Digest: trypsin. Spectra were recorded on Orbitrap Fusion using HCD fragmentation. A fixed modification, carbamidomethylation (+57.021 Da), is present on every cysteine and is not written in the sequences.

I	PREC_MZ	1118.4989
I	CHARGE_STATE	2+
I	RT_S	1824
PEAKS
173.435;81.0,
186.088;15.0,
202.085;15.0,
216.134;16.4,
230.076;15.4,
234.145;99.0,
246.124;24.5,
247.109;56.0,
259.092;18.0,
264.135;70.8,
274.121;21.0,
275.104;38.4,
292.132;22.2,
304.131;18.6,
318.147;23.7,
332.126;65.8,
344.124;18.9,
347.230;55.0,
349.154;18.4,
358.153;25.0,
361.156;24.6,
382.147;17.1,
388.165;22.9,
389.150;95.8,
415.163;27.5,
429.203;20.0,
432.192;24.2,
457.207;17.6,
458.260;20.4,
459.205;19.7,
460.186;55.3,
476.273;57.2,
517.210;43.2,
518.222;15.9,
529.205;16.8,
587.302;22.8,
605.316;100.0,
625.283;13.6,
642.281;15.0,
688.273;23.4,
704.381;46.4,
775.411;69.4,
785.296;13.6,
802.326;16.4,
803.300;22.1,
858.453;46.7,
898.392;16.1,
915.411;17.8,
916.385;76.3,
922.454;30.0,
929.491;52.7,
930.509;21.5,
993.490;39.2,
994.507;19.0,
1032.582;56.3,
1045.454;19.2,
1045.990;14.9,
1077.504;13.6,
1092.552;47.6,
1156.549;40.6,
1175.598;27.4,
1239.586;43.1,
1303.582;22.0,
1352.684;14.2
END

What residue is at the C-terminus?
K = lysine.

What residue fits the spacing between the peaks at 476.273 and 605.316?
With a residue mass of 129.043, glutamate (E) matches the gap of 129.043.

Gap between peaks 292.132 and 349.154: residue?
They sit 57.022 apart, and that matches glycine (G) (residue mass 57.021).

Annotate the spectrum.
y2 +SK	234.15
y3 +L	347.23
y4 +E	476.27
y5 +E	605.32
y6 +V	704.38
y7 +A	775.41
y8 +M[+15.9949]	922.45
y9 +A	993.49
y10 +Y	1156.55
y11 +M[+15.9949]	1303.58
b2 +QY	292.13
b3 +G	349.15
y2-H2O	216.13
y4-H2O	458.26
y5-H2O	587.30
y8-CH4SO	858.45
y9-CH4SO	929.49
y10-CH4SO	1092.55
y11-CH4SO	1239.59
y12-CH4SO	1352.68
y20-H2O²⁺	1045.45
b2-H2O	274.12
b2-NH3	275.10
b3-NH3	332.13
b4-H2O	388.17
b4-NH3	389.15
b5-H2O	459.21
b5-NH3	460.19
b6-NH3	517.21
b8-H2O	688.27
b9-H2O	802.33
b9-NH3	803.30
b10-H2O	915.41
b10-NH3	916.39
a2	264.14
int. GGA	186.09
int. DN	230.08
int. EE	259.09
int. M[+15.9949]AV	318.15

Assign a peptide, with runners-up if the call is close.
QYGGAGGDNLM[+15.9949]YAM[+15.9949]AVEELSK
Match confidence: very strong

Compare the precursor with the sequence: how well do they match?
The calculated m/z is 1118.4985, so the error is +0.4 ppm.

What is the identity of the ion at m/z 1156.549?
Identity of m/z 1156.549: y10 - the last 10 residues (YAMAVEELSK), charge 1+.

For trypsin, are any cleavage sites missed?
The peptide contains none.

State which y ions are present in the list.
y2, y3, y4, y5, y6, y7, y8, y9, y10 and y11.